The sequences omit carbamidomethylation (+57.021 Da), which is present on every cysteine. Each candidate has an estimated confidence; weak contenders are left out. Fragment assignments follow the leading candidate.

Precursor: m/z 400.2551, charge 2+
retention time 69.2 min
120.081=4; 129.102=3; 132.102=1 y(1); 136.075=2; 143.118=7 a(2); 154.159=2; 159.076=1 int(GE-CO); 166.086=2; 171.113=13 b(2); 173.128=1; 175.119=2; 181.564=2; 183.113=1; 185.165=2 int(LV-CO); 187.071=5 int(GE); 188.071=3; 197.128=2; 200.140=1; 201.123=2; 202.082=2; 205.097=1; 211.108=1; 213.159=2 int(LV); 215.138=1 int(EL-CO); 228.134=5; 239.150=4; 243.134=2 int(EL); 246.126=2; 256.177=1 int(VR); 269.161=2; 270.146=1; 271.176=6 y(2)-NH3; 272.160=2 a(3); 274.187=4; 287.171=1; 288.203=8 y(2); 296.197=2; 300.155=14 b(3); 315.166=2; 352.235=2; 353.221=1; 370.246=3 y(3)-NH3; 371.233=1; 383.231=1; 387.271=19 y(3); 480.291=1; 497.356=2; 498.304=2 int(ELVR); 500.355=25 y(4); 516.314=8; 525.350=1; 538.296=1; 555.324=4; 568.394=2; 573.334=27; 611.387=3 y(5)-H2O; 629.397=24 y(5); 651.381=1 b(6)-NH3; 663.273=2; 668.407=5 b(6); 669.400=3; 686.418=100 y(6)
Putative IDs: {"LGELVRL": 0.99}
Modified residues: none
Molecular formula: C36H66N10O10
Theoretical neutral mass: 798.4963 Da
Error: -0.9 ppm
Explained intensity: 69%
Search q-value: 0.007
Observed mass: 798.496 Da

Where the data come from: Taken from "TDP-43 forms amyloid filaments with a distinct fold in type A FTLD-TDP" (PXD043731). Taxon: Homo sapiens. Proteolysis: chymotrypsin. Fragmentation: HCD; instrument: Orbitrap Eclipse.